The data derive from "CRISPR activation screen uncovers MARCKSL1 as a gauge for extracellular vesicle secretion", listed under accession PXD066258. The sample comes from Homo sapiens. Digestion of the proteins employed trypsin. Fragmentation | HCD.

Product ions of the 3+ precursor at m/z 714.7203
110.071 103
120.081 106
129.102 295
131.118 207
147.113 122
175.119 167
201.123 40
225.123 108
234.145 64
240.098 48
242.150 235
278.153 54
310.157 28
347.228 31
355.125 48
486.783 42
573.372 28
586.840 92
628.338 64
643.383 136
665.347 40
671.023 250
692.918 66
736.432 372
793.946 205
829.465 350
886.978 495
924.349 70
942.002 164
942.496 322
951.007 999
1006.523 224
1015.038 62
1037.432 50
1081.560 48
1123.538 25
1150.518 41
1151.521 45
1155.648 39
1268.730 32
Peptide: IQQDADSVITVGRGEVVTVR [almost certain, 99%]
PTMs: none
Formula: C90H156N28O32
Bonds covered: 12 of 19
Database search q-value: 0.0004
Protein: Golgi resident protein GCP60 (ACBD3, Q9H3P7)
Protein's organism: Homo sapiens
Peak annotations: {"175.119": "y(1)", "573.372": "y(5)", "486.783": "y(9)++", "586.840": "y(11)++", "643.383": "y(12)++", "692.918": "y(13)++", "736.432": "y(14)++", "793.946": "y(15)++", "829.465": "y(16)++", "886.978": "y(17)++", "951.007": "y(18)++", "1015.038": "y(19)++", "242.150": "b(2)", "1155.648": "y(11)-NH3", "1268.730": "y(12)-NH3", "942.002": "y(18)-H2O++", "942.496": "y(18)-NH3++", "1006.523": "y(19)-NH3++", "225.123": "b(2)-NH3", "201.123": "TV internal"}